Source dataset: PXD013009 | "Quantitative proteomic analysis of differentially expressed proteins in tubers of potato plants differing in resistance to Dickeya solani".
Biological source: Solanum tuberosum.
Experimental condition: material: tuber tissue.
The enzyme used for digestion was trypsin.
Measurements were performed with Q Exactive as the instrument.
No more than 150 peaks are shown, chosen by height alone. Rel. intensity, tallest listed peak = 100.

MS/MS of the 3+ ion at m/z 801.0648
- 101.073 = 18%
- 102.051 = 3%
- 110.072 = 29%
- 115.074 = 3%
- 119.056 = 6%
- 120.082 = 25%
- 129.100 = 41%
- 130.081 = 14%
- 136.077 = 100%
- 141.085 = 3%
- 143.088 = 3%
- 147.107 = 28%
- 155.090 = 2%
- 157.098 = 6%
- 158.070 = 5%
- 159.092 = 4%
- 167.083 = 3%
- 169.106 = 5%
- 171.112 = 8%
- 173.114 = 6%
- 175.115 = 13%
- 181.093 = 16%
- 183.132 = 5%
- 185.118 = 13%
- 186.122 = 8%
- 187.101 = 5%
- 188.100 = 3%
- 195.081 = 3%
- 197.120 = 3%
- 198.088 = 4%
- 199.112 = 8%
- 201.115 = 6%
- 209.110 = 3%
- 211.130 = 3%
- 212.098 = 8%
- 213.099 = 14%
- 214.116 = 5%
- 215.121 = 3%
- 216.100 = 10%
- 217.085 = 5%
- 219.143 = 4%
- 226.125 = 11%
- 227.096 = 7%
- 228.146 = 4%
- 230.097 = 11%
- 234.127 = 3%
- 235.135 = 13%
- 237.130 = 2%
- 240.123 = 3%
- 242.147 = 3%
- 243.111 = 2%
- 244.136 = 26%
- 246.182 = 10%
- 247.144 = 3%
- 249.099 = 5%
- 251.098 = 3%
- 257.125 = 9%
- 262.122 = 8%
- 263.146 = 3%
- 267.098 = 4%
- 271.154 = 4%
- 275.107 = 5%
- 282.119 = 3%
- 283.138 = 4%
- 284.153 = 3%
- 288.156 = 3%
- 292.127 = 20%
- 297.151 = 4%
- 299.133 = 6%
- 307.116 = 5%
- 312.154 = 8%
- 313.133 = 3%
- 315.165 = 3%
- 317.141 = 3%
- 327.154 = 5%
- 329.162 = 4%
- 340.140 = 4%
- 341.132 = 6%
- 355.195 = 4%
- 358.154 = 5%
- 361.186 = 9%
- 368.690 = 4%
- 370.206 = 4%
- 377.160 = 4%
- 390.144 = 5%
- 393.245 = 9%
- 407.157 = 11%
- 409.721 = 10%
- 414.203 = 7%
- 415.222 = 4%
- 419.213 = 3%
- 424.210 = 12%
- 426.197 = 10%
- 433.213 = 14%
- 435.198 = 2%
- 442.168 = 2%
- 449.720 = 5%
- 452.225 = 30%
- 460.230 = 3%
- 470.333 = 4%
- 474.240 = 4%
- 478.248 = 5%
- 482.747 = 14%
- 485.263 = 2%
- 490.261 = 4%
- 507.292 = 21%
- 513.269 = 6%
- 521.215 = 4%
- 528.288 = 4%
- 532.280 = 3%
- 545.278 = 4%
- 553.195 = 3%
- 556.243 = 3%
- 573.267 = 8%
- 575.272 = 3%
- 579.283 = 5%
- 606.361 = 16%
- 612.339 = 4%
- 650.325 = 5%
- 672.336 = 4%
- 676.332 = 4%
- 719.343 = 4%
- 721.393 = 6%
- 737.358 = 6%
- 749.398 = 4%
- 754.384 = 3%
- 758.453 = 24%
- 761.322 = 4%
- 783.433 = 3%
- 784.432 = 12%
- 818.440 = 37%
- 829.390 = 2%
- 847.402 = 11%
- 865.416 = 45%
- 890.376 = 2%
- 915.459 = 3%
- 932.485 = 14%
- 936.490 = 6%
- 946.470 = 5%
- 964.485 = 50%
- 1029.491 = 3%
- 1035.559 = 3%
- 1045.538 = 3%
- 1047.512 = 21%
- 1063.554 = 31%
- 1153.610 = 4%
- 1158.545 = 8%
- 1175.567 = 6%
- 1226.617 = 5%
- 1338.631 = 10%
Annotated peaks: 246.18 (y2), 393.25 (y3), 507.29 (y4), 606.36 (y5), 721.39 (y6), 818.44 (y7), 409.72 (y7++), 932.49 (y8), 1047.51 (y9), 1175.57 (y10), 1338.63 (y11), 216.10 (b2), 315.17 (b3), 452.23 (b4), 737.36 (b7), 865.42 (b8), 433.21 (b8++), 964.49 (b9), 482.75 (b9++), 1063.55 (b10), 532.28 (b10++), 1226.62 (b11), 490.26 (y4-NH3), 915.46 (y8-NH3), 1029.49 (y9-H2O), 1158.55 (y10-NH3), 579.28 (y10-H2O++), 198.09 (b2-H2O), 435.20 (b4-NH3), 847.40 (b8-H2O), 424.21 (b8-H2O++), 946.47 (b9-H2O), 1045.54 (b10-H2O), 188.10 (a2), 936.49 (a9), 1035.56 (a10), 186.12 (int. VN-CO), 214.12 (int. VN), 247.14 (int. FV), 292.13 (int. YQ), 312.15 (int. PDV), 361.19 (int. VNF), 407.16 (int. YQD), 426.20 (int. NPDV), 513.27 (int. PSTQV), 573.27 (int. PDVNF), 612.34 (int. PSTQVV), 672.34 (int. PDVNFV), 110.07 (immonium H), 120.08 (immonium F), 136.08 (immonium Y)
Putative peptide: NTVHPSTQVVYQDNPDVNFVK
Chance of being right: 0.99
Mods: none
Elemental formula: C106H161N29O35
Theoretical neutral mass: 2400.1710 Da
Matched intensity: 53%
Bond coverage: 16 of 20
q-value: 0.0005